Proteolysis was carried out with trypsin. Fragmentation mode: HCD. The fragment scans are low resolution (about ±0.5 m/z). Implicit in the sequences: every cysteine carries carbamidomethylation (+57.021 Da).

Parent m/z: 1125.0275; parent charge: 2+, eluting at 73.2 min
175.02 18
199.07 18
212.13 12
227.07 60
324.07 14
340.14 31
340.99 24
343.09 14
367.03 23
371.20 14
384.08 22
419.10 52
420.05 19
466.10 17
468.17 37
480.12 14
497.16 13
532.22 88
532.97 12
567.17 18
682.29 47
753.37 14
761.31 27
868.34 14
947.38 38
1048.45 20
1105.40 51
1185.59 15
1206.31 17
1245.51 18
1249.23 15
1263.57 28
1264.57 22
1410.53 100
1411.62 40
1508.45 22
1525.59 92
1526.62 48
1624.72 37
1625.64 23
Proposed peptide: unassigned